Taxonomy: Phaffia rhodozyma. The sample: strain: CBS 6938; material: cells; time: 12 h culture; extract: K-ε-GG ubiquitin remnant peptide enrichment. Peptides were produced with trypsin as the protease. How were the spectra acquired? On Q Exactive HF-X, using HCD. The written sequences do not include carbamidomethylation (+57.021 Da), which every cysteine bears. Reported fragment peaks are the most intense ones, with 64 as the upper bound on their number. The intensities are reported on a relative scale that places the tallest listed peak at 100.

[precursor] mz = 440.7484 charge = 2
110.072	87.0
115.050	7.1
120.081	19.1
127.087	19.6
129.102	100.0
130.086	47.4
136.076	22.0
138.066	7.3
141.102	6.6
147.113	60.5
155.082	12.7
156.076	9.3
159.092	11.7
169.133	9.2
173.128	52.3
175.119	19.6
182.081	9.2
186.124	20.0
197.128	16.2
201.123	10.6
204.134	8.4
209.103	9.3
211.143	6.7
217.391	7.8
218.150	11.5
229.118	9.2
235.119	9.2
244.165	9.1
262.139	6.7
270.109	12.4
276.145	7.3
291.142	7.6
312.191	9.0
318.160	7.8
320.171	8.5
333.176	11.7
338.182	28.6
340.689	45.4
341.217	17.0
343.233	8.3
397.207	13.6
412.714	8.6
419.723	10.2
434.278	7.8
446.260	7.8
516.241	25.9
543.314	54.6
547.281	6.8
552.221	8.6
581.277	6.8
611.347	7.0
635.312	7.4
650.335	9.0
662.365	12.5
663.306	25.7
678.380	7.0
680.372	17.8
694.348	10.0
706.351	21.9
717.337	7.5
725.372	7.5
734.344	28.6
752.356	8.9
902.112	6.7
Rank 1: TVHPIADK
Probability: 0.99
Alternative assignments: none
Formula: C39H65N11O12
Theoretical neutral mass: 879.4814 Da
Cleavages seen: 6 of 7
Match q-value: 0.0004
Peak assignments: 110.072 H immonium, 129.102 y1-H2O, 130.086 y1-NH3, 147.113 y1, 173.128 a2, 201.123 b2, 211.143 internal-PI, 235.119 internal-HP, 262.139 y2, 320.171 b3-H2O, 333.176 y3, 338.182 b3, 340.689 y6++, 397.207 internal-PIAD, 446.260 y4, 543.314 y5, 662.365 y6-H2O, 680.372 y6